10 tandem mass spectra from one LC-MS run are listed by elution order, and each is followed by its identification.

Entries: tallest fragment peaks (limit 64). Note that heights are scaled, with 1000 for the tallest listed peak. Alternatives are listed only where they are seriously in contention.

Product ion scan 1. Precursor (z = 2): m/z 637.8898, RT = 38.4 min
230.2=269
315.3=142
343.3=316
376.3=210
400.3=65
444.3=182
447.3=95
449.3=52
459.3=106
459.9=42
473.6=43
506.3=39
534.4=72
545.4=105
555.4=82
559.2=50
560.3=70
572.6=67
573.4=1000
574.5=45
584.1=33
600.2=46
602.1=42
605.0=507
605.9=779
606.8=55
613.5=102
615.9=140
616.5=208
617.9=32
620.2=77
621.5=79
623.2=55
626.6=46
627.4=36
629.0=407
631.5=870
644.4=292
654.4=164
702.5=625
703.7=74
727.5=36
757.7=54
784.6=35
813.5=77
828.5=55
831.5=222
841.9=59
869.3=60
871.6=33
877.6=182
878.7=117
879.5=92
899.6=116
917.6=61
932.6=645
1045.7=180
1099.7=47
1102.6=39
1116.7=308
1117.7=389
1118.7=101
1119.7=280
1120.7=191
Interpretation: (tmt)-LTEAPSAK(tmt) - 99%
Molecular formula: C51[13C]8H101N11[15N]2O17
Mass error: +0.2 ppm
Intensity explained: 52%
Backbone bonds with an ion: 7 of 7
Neutral mass: 1273.765 Da
Identified fragments: 315.3 a1+; 343.3 b1+; 376.3 y1+; 444.3 b2+; 447.3 y2+; 534.4 y3+; 545.4 a3+; 555.4 b3-H2O+; 573.4 b3+; 574.5 b3+ isotope; 613.5 y4-H2O+; 629.0 precursor-H2O++; 631.5 y4+; 644.4 b4+; 702.5 y5+; 703.7 y5+ isotope; 813.5 y6-H2O+; 828.5 b6+; 831.5 y6+; 871.6 a7+; 899.6 b7+; 932.6 y7+

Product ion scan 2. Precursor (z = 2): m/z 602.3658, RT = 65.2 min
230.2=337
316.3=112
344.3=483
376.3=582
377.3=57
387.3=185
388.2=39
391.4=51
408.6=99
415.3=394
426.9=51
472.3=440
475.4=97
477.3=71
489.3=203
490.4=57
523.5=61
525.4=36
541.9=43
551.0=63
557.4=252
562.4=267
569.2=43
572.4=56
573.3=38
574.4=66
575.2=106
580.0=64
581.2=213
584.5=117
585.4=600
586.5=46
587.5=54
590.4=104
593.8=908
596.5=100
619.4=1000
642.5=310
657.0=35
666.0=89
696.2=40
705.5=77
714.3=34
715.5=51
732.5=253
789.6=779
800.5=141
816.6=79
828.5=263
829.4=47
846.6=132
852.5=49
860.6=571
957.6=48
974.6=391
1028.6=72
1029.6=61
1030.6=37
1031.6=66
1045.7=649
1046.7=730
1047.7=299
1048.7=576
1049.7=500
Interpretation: (tmt)-NAGIGWK(tmt) - 99%
Molecular formula: C50[13C]8H92N12[15N]2O13
Mass error: -0.6 ppm
Intensity explained: 56%
Backbone bonds with an ion: 6 of 6
Neutral mass: 1202.717 Da
Identified fragments: 316.3 a1+; 344.3 b1+; 376.3 y1+; 377.3 y1+ isotope; 387.3 a2+; 415.3 b2+; 472.3 b3+; 557.4 a4+; 562.4 y2+; 585.4 b4+; 586.5 b4+ isotope; 593.8 precursor-H2O++; 619.4 y3+; 642.5 b5+; 715.5 y4-NH3+; 732.5 y4+; 789.6 y5+; 800.5 a6+; 828.5 b6+; 829.4 b6+ isotope; 860.6 y6+

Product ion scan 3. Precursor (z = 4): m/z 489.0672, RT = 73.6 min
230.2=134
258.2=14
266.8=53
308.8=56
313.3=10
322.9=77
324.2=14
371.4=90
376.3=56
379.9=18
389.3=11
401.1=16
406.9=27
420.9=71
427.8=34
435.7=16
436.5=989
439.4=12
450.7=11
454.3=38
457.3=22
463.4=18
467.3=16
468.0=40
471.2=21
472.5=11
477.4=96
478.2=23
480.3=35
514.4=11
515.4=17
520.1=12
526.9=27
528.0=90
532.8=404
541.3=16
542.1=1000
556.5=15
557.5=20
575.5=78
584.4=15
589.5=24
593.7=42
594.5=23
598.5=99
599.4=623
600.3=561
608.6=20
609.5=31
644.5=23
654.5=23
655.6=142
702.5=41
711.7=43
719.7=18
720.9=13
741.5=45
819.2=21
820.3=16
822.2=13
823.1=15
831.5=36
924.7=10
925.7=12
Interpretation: (tmt)-GK(tmt)PVLELPERK(tmt) - 99%
Molecular formula: C81[13C]12H160N19[15N]3O22
Mass error: +0.3 ppm
Intensity explained: 54%
Backbone bonds with an ion: 8 of 10
Neutral mass: 1952.240 Da
Identified fragments: 266.8 y2++; 371.4 b3++; 376.3 y1+; 420.9 b4++; 436.5 y5++; 477.4 b5++; 532.8 b6-H2O++ or y2+; 542.1 b6++; 598.5 b7++; 644.5 b2+; 655.6 y9++; 711.7 b9++

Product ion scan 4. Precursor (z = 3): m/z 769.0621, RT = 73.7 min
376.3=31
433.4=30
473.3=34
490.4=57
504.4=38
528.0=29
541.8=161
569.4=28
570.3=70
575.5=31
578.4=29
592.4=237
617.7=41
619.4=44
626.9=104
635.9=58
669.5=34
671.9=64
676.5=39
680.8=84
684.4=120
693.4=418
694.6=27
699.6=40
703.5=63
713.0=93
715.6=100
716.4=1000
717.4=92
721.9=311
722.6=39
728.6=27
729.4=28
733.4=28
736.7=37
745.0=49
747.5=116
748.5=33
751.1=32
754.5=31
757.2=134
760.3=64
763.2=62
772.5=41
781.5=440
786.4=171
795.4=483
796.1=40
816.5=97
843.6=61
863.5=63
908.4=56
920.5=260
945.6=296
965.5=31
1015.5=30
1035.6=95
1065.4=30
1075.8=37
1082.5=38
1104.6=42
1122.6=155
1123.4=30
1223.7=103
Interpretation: (tmt)-EGTSVLEHTSDGFPENK(tmt) - 99%
Molecular formula: C94[13C]8H159N23[15N]2O35
Mass error: +0.2 ppm
Intensity explained: 70%
Backbone bonds with an ion: 12 of 16
Neutral mass: 2304.164 Da
Identified fragments: 376.3 y1+; 490.4 y2+; 541.8 b8++; 592.4 b9++; 619.4 y3+; 626.9 b10-H2O++; 635.9 b10++; 680.8 y10++; 684.4 b11-H2O++; 693.4 b11++; 703.5 b5+; 713.0 b12-H2O++; 716.4 y4+; 717.4 y4+ isotope; 721.9 b12++; 786.4 b13-H2O++; 795.4 b13++; 816.5 b6+; 863.5 y5+; 908.4 b15++; 920.5 y6+; 945.6 b7+ or y15++; 1035.6 y7+; 1104.6 y8-H2O+; 1122.6 y8+; 1123.4 y8+ isotope; 1223.7 y9+

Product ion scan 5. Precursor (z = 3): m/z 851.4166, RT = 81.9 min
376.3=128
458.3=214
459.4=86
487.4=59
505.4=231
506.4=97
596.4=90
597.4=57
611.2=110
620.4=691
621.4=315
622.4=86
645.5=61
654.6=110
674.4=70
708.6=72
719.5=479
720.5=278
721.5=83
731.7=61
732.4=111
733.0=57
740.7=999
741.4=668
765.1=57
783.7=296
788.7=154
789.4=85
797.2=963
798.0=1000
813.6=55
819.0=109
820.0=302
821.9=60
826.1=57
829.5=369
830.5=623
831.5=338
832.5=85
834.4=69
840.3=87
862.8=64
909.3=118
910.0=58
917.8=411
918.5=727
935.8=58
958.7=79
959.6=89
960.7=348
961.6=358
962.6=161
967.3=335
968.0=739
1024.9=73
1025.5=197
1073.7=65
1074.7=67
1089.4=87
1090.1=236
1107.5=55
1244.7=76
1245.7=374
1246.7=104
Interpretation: (tmt)-NHDEM(ox)SFNSGDIIQVDEK(tmt) - 99%
Molecular formula: C102[13C]8H172N26[15N]2O39S
Mass error: +0.5 ppm
Intensity explained: 50%
Backbone bonds with an ion: 9 of 17
Neutral mass: 2551.228 Da
Identified fragments: 376.3 y1+; 487.4 y2-H2O+; 505.4 y2+; 506.4 y2+ isotope; 596.4 b3+; 620.4 y3+; 621.4 y3+ isotope; 645.5 b9-H2O++; 654.6 b9++; 719.5 y4+; 720.5 y4+ isotope; 740.7 b11++; 788.7 y12-H2O++ or b12-NH3++; 797.2 b12++ or y12++; 830.5 y5-NH3+; 831.5 y5-NH3+ isotope; 917.8 b14++; 959.6 b6+; 960.7 y6+; 967.3 b15++; 1073.7 y7+; 1089.4 b7-NH3+ or b17++; 1245.7 y9+; 1246.7 y9+ isotope

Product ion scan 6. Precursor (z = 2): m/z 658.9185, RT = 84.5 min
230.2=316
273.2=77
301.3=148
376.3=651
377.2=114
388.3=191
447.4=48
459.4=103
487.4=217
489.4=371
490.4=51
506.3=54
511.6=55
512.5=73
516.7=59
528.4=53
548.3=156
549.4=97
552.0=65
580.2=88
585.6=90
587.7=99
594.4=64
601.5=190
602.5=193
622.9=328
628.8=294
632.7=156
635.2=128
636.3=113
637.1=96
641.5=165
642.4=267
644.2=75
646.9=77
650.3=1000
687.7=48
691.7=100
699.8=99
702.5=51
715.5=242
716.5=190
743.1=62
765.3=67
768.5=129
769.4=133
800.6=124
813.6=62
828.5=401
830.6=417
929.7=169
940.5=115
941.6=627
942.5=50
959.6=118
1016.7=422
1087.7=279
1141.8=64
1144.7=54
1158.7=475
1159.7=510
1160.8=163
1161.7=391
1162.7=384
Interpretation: (tmt)-ASVNNLLK(tmt) - 99%
Molecular formula: C53[13C]8H107N13[15N]2O16
Mass error: -0.4 ppm
Intensity explained: 47%
Backbone bonds with an ion: 7 of 7
Neutral mass: 1315.822 Da
Identified fragments: 273.2 a1+; 301.3 b1+; 376.3 y1+; 377.2 y1+ isotope; 388.3 b2+; 459.4 a3+; 487.4 b3+; 489.4 y2+; 490.4 y2+ isotope; 601.5 b4+; 602.5 y3+; 650.3 precursor-H2O++; 715.5 b5+; 800.6 a6+; 813.6 y5-NH3+; 828.5 b6+; 830.6 y5+; 929.7 y6+; 941.6 b7+; 942.5 b7+ isotope; 1016.7 y7+

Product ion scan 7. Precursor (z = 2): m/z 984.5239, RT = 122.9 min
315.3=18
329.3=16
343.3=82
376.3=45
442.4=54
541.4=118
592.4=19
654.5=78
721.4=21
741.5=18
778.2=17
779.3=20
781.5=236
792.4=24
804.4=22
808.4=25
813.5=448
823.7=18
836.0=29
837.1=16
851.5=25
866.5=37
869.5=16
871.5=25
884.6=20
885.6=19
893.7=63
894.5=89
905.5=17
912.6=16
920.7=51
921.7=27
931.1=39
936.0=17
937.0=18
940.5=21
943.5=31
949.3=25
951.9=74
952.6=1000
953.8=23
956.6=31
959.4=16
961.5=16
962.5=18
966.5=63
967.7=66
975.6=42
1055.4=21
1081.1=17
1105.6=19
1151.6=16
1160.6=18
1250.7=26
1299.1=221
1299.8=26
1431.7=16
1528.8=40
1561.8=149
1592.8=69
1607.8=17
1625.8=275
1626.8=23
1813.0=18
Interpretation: (tmt)-IPPSEM(ox)FLSETDK(tmt) - 99%
Molecular formula: C82[13C]8H144N16[15N]2O28S
Mass error: +0.3 ppm
Intensity explained: 28%
Backbone bonds with an ion: 6 of 12
Neutral mass: 1967.033 Da
Identified fragments: 315.3 a1+; 343.3 b1+; 376.3 y1+; 592.4 y3+; 721.4 y4+; 804.4 y12-H2O++; 808.4 y5+; 813.5 y12++; 975.6 precursor-H2O++; 1160.6 b8+; 1528.8 y11+; 1592.8 b12+; 1607.8 y12-H2O+; 1625.8 y12+; 1626.8 y12+ isotope

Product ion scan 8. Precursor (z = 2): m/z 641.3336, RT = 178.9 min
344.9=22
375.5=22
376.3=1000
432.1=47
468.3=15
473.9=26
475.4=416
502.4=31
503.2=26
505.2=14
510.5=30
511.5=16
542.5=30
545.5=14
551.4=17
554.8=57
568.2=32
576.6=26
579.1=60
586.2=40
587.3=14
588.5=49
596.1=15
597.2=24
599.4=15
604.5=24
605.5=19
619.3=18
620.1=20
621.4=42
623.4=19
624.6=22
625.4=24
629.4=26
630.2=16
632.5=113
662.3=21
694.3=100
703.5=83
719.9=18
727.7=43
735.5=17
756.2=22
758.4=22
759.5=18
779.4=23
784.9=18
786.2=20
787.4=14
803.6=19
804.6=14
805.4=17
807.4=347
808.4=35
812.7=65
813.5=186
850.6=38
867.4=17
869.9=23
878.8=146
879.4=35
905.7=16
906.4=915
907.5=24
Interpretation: (ac)-MEEFDLVK(tmt) - 99%
Molecular formula: C55[13C]4H93N10[15N]O18S
Mass error: +0.1 ppm
Intensity explained: 69%
Backbone bonds with an ion: 6 of 7
Neutral mass: 1280.653 Da
Identified fragments: 376.3 y1+; 432.1 b3+; 475.4 y2+; 554.8 y7++; 588.5 y3+; 632.5 precursor-H2O++; 694.3 b5+; 703.5 y4+; 779.4 a6+; 807.4 b6+; 808.4 b6+ isotope; 850.6 y5+; 906.4 b7+; 907.5 b7+ isotope

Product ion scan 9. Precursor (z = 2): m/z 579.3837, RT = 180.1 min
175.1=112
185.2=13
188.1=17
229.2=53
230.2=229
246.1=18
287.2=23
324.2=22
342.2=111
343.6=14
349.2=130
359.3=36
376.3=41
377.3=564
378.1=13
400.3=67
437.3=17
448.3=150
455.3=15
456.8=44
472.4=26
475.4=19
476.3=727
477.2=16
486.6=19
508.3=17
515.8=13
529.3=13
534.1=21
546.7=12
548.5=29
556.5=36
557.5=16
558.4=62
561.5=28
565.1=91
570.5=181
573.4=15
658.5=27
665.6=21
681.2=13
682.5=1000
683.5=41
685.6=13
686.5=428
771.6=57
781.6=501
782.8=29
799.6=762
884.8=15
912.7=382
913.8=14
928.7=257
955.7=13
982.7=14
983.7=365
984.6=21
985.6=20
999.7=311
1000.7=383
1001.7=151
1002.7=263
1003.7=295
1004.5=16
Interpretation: (tmt)-FVPLILAR - 99%
Molecular formula: C54[13C]4H97N12[15N]O11
Mass error: -0.6 ppm
Intensity explained: 68%
Backbone bonds with an ion: 6 of 7
Neutral mass: 1156.753 Da
Identified fragments: 175.1 y1+; 229.2 y2-NH3+; 342.2 y3-NH3+ or y6++; 349.2 a1+; 359.3 y3+; 377.3 b1+; 378.1 b1+ isotope; 448.3 a2+; 472.4 y4+; 476.3 b2+; 477.2 b2+ isotope; 570.5 precursor-H2O++; 658.5 a4+; 665.6 y6-NH3+; 682.5 y6+; 683.5 y6+ isotope; 686.5 b4+; 771.6 a5+; 781.6 y7+; 782.8 y7+ isotope; 799.6 b5+; 912.7 b6+; 913.8 b6+ isotope; 983.7 b7+; 984.6 b7+ isotope

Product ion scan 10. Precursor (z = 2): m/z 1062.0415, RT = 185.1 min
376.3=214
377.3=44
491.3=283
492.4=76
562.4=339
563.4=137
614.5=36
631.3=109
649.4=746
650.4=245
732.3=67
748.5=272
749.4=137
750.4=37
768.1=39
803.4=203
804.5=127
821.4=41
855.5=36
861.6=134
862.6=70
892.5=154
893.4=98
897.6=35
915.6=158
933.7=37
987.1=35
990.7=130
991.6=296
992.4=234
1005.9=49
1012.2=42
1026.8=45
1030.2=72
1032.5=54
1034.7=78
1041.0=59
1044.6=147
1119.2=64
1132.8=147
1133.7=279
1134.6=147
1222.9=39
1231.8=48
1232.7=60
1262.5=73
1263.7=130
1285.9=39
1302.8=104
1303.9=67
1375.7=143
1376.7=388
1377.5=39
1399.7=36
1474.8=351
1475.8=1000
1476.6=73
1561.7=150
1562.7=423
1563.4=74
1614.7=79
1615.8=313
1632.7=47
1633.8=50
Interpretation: (ac)-AM(ox)ESTATAAVAAELVSADK(tmt) - 99%
Molecular formula: C86[13C]4H152N21[15N]O34S
Mass error: +0.8 ppm
Intensity explained: 64%
Backbone bonds with an ion: 12 of 18
Neutral mass: 2122.068 Da
Identified fragments: 376.3 y1+; 377.3 y1+ isotope; 491.3 y2+; 492.4 y2+ isotope; 562.4 y3+; 563.4 y3+ isotope; 631.3 b6-H2O+; 649.4 y4+; 650.4 y4+ isotope; 732.3 b7-H2O+; 748.5 y5+; 749.4 y5+ isotope; 750.4 b7+; 803.4 b8-H2O+; 804.5 b8-H2O+ isotope; 821.4 b8+; 861.6 y6+; 862.6 y6+ isotope; 892.5 b9+; 893.4 b9+ isotope; 990.7 y7+; 991.6 b10+; 992.4 b10+ isotope; 1044.6 b11-H2O+ or y8-NH3+; 1132.8 y9+; 1133.7 b12+; 1134.6 b12+ isotope; 1231.8 y10+; 1262.5 b13+; 1285.9 y11-NH3+; 1302.8 y11+; 1303.9 y11+ isotope; 1375.7 b14+; 1474.8 y13+; 1561.7 b16+; 1614.7 b17-H2O+; 1632.7 b17+; 1633.8 b17+ isotope

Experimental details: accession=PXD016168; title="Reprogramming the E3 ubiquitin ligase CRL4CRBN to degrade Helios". Species: Homo sapiens. The sample: run type: fraction series; strain: Jurkat; material: cells; health: T-cell acute lymphoblastic leukemia cell line; time: 4 hours; tmt channels: vehicle (DMSO) x3, ALV1 1 µM, ALV2 1 µM; fraction: 22. The sample was digested using trypsin. The instrument was Orbitrap Fusion Lumos, and the fragmentation method was CID. Expect fragment mass errors of up to 0.5 m/z.